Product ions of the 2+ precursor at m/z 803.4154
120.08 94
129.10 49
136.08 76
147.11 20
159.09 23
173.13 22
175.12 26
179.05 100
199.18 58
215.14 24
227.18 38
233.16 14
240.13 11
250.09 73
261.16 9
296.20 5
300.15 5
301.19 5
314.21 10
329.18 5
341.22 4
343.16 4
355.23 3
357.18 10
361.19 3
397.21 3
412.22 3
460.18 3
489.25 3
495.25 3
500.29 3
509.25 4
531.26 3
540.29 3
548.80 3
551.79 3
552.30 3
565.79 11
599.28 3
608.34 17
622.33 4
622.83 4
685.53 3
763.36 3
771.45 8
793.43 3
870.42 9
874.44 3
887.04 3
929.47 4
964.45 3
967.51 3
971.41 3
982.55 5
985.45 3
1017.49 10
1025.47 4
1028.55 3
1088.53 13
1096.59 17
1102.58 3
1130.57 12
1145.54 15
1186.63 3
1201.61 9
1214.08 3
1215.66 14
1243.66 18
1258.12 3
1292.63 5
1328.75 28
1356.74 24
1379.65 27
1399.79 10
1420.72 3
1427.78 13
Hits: {"IISFGPRPNNFLAC[Carbamidomethyl]": "99%"}
Formula: C73H112N20O19S; Theoretical neutral mass: 1604.8133 Da; Explained intensity: 58%; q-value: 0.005; Precursor neutral mass: 1604.816 Da; Order not fixed by the main ion series: P6-R7, P8-N9
Matched peaks: 120.08 immonium F, 179.05 y1, 199.18 a2, 227.18 b2, 233.16 int. FL-28, 250.09 y2, 261.16 int. FL, 296.20 b3-18, 314.21 b3, 489.25 int. NNFL, 500.29 b5-18, 540.29 b10-17(2+), 548.80 b10(2+), 622.33 b11(2+), 622.83 b11(2+) 13C, 771.45 b7, 982.55 b9, 1088.53 y9, 1096.59 b10, 1145.54 y10, 1215.66 a11, 1243.66 b11, 1292.63 y11, 1328.75 a12, 1356.74 b12, 1379.65 y12, 1399.79 a13, 1427.78 b13

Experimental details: Proteolytic enzyme: trypsin. Acquisition instrument: Q Exactive HF.